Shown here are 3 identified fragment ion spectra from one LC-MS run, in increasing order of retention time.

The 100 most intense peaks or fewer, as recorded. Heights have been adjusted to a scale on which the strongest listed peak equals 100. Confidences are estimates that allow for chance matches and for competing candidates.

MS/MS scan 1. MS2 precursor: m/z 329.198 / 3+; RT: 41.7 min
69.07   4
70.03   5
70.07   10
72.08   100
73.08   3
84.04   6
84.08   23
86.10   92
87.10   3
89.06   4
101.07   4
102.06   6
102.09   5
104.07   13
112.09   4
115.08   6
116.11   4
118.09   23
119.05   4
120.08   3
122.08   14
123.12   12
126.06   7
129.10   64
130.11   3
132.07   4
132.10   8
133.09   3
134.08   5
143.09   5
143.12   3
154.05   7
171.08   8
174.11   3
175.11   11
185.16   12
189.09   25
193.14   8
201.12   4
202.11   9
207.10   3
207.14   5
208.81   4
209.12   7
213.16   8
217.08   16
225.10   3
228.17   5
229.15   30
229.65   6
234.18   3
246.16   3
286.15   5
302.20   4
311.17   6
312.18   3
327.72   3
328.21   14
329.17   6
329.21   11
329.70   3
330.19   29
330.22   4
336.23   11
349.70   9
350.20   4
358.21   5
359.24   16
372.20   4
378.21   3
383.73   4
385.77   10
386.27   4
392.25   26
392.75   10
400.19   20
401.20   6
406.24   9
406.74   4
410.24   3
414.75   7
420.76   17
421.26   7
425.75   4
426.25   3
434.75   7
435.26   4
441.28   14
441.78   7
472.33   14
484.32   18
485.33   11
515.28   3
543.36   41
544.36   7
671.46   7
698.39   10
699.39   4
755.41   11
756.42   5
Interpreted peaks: 118.09 (y1); 175.11 (y2); 698.39 (b7); 349.70 (b7++); 406.24 (b8++); 434.75 (b9++); 312.18 (b6-H2O++); 425.75 (b9-H2O++); 72.08 (imm(V)); 84.04 (imm(E-H2O)); 84.08 (imm(K-NH3)); 86.10 (imm(L/I)); 102.06 (imm(E)); 112.09 (imm(R-NH3)); 73.08 (imm(V) isotope); 87.10 (imm(L/I) isotope); 350.20 (b7++ isotope); 406.74 (b8++ isotope); 426.25 (b9-H2O++ isotope); 435.26 (b9++ isotope); 699.39 (b7 isotope)
Proposed peptide: KERLGGGLGV
Estimated probability: 90%
Not ruled out: nothing close
PTMs: none
Chemical formula: C42H76N14O13
Order taken from the database: K1-G7

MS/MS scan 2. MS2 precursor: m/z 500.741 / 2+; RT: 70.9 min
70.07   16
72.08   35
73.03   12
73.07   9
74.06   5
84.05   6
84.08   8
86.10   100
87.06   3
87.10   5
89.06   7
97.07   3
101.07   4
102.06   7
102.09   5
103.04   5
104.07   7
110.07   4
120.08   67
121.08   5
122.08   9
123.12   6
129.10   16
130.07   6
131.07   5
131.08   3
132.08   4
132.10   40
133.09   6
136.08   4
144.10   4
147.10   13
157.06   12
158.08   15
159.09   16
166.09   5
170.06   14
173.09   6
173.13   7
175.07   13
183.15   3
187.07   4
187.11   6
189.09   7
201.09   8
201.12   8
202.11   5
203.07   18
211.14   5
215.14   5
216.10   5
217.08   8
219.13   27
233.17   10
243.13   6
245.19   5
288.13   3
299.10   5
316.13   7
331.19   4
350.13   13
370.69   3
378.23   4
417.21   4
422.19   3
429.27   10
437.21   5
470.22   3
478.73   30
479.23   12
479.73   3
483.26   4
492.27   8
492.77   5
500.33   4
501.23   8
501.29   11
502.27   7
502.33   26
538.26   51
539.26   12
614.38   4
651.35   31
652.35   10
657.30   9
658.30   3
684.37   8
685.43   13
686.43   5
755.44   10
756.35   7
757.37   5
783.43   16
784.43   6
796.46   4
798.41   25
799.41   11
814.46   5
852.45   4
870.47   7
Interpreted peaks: 166.09 (y1); 437.21 (y3); 538.26 (y4); 651.35 (y5); 798.41 (y6); 203.07 (b2); 350.13 (b3); 175.07 (a2); 74.06 (imm(T)); 86.10 (imm(L/I)); 120.08 (imm(F)); 87.10 (imm(L/I) isotope); 121.08 (imm(F) isotope); 539.26 (y4 isotope); 652.35 (y5 isotope); 799.41 (y6 isotope)
Proposed peptide: SDFITRDF
Estimated probability: 99%
Not ruled out: nothing close
PTMs: none
Chemical formula: C45H65N11O15
Order taken from the database: S1-D2, R6-D7

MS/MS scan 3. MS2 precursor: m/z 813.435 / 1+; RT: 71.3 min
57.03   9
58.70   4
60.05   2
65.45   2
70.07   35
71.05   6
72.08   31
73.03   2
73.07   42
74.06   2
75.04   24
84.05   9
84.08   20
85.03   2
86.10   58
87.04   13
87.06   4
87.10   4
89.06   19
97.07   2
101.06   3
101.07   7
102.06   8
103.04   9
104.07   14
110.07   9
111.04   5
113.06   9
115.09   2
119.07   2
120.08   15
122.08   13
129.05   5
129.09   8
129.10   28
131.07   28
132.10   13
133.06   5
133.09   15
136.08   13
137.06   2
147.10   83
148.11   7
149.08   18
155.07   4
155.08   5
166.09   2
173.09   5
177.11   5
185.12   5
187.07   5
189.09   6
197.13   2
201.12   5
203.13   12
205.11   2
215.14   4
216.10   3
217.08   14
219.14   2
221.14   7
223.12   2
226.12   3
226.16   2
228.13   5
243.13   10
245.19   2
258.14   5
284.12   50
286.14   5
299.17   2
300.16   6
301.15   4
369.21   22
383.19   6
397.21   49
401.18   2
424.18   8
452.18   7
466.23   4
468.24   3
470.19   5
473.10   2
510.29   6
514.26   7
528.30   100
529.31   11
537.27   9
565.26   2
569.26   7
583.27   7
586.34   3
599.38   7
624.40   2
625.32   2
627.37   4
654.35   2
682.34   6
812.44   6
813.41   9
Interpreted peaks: 132.10 (y1); 245.19 (y2); 528.30 (y5); 627.37 (y6); 187.07 (b2); 286.14 (b3); 383.19 (b4); 569.26 (b6); 682.34 (b7); 510.29 (y5-H2O); 258.14 (a3); 654.35 (a7); 284.12 (int(PGE)); 300.16 (int(GEI)); 397.21 (int(PGEI)); 70.07 (imm(P)); 72.08 (imm(V)); 84.05 (imm(E-H2O)); 86.10 (imm(L/I)); 102.06 (imm(E)); 87.10 (imm(L/I) isotope); 529.31 (y5 isotope)
Proposed peptide: ADVPGEIL
Estimated probability: 95%
Not ruled out: nothing close
PTMs: none
Chemical formula: C36H60N8O13
Order taken from the database: A1-D2, G5-E6

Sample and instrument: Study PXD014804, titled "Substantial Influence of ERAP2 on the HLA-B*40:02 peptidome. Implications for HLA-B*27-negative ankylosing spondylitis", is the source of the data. The biological source of the sample is Homo sapiens. Sample conditions: strain: HMy2.C1R transfected with HLA-B*40:02; material: B lymphoblastoid cells; extract: HLA class I-bound peptides (W6/32 immunoaffinity, acid elution). No protease digestion was performed before the peptides were measured. Acquired on Q Exactive with HCD.